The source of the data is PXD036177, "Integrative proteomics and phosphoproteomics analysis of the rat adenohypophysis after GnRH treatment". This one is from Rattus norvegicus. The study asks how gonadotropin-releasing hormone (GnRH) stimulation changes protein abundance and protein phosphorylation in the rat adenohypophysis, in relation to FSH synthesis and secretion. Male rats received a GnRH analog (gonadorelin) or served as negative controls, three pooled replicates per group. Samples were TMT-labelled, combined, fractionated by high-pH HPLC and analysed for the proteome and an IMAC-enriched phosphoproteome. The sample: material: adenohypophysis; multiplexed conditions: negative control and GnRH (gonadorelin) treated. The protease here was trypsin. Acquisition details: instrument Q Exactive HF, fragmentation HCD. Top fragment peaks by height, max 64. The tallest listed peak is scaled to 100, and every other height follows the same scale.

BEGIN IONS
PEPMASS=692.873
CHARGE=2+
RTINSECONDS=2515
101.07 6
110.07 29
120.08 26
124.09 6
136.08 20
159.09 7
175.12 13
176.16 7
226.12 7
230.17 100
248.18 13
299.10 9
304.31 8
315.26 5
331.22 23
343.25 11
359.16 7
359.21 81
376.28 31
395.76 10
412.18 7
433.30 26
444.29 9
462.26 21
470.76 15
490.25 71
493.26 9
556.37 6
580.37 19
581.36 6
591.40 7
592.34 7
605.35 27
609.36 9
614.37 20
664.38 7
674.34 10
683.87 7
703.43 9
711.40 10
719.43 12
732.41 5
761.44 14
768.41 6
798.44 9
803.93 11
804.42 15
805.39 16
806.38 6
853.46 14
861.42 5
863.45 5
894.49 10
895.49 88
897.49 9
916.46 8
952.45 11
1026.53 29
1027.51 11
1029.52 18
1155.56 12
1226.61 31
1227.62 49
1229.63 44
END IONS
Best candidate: [+229.1629]-EMPSMFGK[+229.1629]
Assignment confidence: high, 99%
Modifications: a TMT 6/10/11-plex tag on the N-terminus and a TMT 6/10/11-plex tag on K8; Formula: C56[13C]8H103N11[15N]2O16S2; Share of listed intensity explained: 50%; Cleavages seen: 7 of 7; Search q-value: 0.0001; Protein: EH-domain containing 4 (Ehd4, Q8R3Z7); Location: 328-335
Ion assignments: F immonium 120.08, tag ion 230.17, a1 331.22, b1 359.21, y1 376.28, y2 433.30, a2 462.26, b2 490.25, y3 580.37, b4 674.34, precursor-H2O^2 683.87, y4 711.40, y5 798.44, b5 805.39, y6 895.49, b6 952.45, y7 1026.53